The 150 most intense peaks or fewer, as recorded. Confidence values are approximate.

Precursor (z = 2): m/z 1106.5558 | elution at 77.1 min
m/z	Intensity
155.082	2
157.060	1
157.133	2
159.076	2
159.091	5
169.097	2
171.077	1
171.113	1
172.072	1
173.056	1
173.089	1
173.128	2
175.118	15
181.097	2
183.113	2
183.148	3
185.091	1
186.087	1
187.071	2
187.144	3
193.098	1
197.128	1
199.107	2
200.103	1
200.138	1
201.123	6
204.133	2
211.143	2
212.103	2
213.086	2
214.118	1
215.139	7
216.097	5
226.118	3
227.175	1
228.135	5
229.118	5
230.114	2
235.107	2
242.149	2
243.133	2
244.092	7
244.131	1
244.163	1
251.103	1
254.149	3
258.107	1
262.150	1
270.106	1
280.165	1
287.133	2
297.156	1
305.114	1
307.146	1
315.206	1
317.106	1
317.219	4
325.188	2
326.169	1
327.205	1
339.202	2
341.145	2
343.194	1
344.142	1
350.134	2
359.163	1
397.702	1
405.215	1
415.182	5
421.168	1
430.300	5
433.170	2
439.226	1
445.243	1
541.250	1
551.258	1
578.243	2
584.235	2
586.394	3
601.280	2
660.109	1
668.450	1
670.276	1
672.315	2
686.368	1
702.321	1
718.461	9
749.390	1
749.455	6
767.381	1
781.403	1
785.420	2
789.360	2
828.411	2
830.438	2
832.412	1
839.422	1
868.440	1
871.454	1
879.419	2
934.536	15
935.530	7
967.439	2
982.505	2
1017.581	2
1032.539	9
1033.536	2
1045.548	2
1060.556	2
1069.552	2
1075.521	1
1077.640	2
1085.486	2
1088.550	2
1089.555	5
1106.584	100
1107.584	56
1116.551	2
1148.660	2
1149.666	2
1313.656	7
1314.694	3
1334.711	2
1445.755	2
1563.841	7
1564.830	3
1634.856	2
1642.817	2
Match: ADIDYATQE[Carbamidomethyl]ANTIYGVLGIK (fairly confident, 90%)
Calculated mass: 2211.1059 Da; Mass error: -4.0 ppm; Backbone bonds with an ion: 11 of 19; Protein match: Small ribosomal subunit protein uS3c (rps3, A0T0I5); Residues: 184-203
Peaks accounted for: 317.22 -> y3, 430.30 -> y4, 586.39 -> y6, 749.46 -> y7, 1077.64 -> y10, 1148.66 -> y11, 1334.71 -> y12, 1563.84 -> y14, 1634.86 -> y15, 187.07 -> b2, 415.18 -> b4, 578.24 -> b5, 1445.76 -> y13-17, 159.08 -> a2, 1149.67 -> y11 iso1

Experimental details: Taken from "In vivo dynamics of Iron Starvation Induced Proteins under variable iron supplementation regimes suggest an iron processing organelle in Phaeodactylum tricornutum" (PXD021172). Organism: Phaeodactylum tricornutum. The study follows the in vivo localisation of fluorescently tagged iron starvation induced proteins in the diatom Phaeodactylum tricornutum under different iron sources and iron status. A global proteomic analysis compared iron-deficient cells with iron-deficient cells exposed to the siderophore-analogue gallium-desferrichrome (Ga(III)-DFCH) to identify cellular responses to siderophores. Conditions of this sample: material: cells. Proteins were digested with trypsin. The data come from Q Exactive Plus.